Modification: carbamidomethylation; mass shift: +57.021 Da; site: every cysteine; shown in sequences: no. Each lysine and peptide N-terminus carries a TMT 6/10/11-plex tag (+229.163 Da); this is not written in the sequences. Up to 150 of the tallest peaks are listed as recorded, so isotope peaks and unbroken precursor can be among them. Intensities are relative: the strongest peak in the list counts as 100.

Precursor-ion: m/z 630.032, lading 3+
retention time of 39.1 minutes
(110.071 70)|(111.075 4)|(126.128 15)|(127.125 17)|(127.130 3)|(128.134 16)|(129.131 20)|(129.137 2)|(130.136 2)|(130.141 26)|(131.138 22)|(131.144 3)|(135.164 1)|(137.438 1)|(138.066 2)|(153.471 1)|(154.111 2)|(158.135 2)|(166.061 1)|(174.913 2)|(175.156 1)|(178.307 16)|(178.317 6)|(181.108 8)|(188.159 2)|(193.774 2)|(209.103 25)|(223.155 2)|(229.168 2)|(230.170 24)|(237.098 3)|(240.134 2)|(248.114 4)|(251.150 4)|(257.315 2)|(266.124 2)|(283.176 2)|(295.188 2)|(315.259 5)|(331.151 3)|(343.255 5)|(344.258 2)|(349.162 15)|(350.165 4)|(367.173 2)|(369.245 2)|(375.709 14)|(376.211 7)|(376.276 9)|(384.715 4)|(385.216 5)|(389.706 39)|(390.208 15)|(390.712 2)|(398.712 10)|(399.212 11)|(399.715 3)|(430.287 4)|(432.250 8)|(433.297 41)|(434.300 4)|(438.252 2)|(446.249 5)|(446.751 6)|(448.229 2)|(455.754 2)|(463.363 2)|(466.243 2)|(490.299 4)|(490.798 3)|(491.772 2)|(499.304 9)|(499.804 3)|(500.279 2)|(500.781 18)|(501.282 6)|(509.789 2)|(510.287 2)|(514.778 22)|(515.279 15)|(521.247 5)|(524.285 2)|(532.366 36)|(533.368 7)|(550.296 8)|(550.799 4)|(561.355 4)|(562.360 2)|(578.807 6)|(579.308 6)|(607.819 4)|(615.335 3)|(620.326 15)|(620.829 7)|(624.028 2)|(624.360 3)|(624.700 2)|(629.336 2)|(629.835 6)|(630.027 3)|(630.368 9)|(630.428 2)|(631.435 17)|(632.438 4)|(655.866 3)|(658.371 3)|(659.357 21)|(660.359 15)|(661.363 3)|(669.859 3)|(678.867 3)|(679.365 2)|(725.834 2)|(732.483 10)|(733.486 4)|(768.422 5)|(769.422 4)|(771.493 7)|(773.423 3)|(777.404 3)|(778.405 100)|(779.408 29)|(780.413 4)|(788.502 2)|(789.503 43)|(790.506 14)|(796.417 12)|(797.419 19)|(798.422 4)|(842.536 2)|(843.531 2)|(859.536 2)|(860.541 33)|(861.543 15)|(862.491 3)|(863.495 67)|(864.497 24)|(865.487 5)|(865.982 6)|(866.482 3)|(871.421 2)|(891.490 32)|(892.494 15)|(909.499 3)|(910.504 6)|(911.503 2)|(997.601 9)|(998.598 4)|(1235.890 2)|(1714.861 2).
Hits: unassigned
Observed mass: 1887.074 Da

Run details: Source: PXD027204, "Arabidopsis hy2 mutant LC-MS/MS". Origin (species): Arabidopsis thaliana. Sample details: strain: Col-4; material: seedlings; genotype: wild type; medium: half-strength Murashige and Skoog, 1% sucrose, agar; fraction: 5. Proteolytic enzyme: trypsin. Peptides were fragmented with HCD and the spectra were recorded on Orbitrap Fusion Lumos.